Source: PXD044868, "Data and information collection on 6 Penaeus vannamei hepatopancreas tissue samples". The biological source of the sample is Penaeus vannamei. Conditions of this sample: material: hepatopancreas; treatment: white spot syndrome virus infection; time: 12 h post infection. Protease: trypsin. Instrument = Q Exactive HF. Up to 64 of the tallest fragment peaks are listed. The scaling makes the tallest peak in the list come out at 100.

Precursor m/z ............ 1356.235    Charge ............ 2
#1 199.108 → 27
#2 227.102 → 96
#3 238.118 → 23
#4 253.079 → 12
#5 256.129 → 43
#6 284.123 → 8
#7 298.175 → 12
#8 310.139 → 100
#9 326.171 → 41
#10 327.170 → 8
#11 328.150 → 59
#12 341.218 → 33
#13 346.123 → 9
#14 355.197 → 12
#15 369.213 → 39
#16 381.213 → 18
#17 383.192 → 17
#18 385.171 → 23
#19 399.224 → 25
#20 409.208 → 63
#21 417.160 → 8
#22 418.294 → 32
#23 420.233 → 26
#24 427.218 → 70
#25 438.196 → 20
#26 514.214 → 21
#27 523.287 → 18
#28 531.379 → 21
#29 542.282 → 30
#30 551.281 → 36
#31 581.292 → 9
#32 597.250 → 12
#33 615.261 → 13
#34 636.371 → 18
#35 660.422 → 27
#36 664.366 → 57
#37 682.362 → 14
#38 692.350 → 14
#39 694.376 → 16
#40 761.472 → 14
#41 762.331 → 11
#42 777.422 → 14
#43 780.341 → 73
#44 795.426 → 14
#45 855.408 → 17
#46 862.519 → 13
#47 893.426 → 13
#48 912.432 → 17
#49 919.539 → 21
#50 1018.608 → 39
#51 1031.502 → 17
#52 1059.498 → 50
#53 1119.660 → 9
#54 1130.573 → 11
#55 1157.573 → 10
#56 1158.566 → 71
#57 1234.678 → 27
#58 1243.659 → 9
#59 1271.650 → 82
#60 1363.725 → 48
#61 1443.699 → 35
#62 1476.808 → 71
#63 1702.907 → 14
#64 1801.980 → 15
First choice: [iTRAQ8plex]-LLETTGVTDELPEVPSAIPETVP [99%]
Modified residues: an iTRAQ 8-plex tag on the N-terminus
Chemical formula: C114[13C]7H199N26[15N]O42
Share of listed intensity explained: 44%
Protein's organism: Penaeus vannamei
Neutral mass: 2710.455 Da
Order not shown by the fragments: P12-E13, P15-I18, P19-P23
Ions assigned:
#1 199.108 → 27 (unassigned)
#2 227.102 → 96 (unassigned)
#3 238.118 → 23 (internal PSA-18)
#4 253.079 → 12 (unassigned)
#5 256.129 → 43 (internal PSA)
#6 284.123 → 8 (unassigned)
#7 298.175 → 12 (y3-18)
#8 310.139 → 100 (internal PET-18)
#9 326.171 → 41 (internal PEV)
#10 327.170 → 8 (unassigned)
#11 328.150 → 59 (internal PET)
#12 341.218 → 33 (unassigned)
#13 346.123 → 9 (internal TDE)
#14 355.197 → 12 (internal VPSA)
#15 369.213 → 39 (internal PSAI)
#16 381.213 → 18 (unassigned)
#17 383.192 → 17 (unassigned)
#18 385.171 → 23 (unassigned)
#19 399.224 → 25 (unassigned)
#20 409.208 → 63 (unassigned)
#21 417.160 → 8 (unassigned)
#22 418.294 → 32 (b1)
#23 420.233 → 26 (unassigned)
#24 427.218 → 70 (y4-18)
#25 438.196 → 20 (unassigned)
#26 514.214 → 21 (unassigned)
#27 523.287 → 18 (unassigned)
#28 531.379 → 21 (b2)
#29 542.282 → 30 (y5)
#30 551.281 → 36 (unassigned)
#31 581.292 → 9 (internal PEVPSA)
#32 597.250 → 12 (unassigned)
#33 615.261 → 13 (unassigned)
#34 636.371 → 18 (unassigned)
#35 660.422 → 27 (b3)
#36 664.366 → 57 (unassigned)
#37 682.362 → 14 (unassigned)
#38 692.350 → 14 (unassigned)
#39 694.376 → 16 (unassigned)
#40 761.472 → 14 (b4)
#41 762.331 → 11 (unassigned)
#42 777.422 → 14 (unassigned)
#43 780.341 → 73 (unassigned)
#44 795.426 → 14 (y8-18)
#45 855.408 → 17 (unassigned)
#46 862.519 → 13 (b5)
#47 893.426 → 13 (unassigned)
#48 912.432 → 17 (unassigned)
#49 919.539 → 21 (b6)
#50 1018.608 → 39 (b7)
#51 1031.502 → 17 (unassigned)
#52 1059.498 → 50 (unassigned)
#53 1119.660 → 9 (b8)
#54 1130.573 → 11 (unassigned)
#55 1157.573 → 10 (unassigned)
#56 1158.566 → 71 (unassigned)
#57 1234.678 → 27 (b9)
#58 1243.659 → 9 (unassigned)
#59 1271.650 → 82 (unassigned)
#60 1363.725 → 48 (b10)
#61 1443.699 → 35 (unassigned)
#62 1476.808 → 71 (b11)
#63 1702.907 → 14 (b13)
#64 1801.980 → 15 (b14)